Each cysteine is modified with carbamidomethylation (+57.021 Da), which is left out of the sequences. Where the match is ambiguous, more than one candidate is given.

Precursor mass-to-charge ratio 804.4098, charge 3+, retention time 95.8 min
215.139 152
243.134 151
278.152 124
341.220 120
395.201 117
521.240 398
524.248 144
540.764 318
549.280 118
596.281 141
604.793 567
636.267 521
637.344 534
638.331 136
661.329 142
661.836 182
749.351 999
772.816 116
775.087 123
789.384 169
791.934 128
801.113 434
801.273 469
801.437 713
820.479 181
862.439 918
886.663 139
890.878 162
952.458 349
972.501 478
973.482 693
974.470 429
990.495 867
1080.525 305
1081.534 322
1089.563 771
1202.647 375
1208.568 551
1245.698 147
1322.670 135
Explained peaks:
215.139 a2
243.134 b2
278.152 y2
341.220 internal-QLV
395.201 internal-SGHL
521.240 y4
524.248 b5
540.764 b10++
596.281 b11-NH3++
604.793 b11++
636.267 y5
661.329 b12++
661.836 b12++ isotope
749.351 y6
862.439 y7
952.458 b9
990.495 y8
1080.525 b10
1081.534 b10 isotope
1089.563 y9
1202.647 y10
1208.568 b11
Interpretation: LESGHLPSMQQLVQILDNEMK picked at isotope +1
Chance of being right: 90%
Not ruled out: none
Monoisotopic mass: 2409.2032 Da
Explained intensity: 62%
Protein: Thioredoxin reductase-like selenoprotein T (SELENOT, P62341)
Taxon: Homo sapiens
Precursor neutral mass: 2410.208 Da (M+1 peak)

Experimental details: The sample material stems from Homo sapiens. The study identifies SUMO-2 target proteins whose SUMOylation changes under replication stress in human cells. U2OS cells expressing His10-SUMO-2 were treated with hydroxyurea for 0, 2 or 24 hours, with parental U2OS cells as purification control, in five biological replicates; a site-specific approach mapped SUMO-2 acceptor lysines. The sample: strain: U2OS; treatment: hydroxyurea; time: 24 h; extract: His10-SUMO-2 conjugate purification (denaturing). Proteins were cut into peptides with trypsin. Tandem mass spectra were obtained by HCD.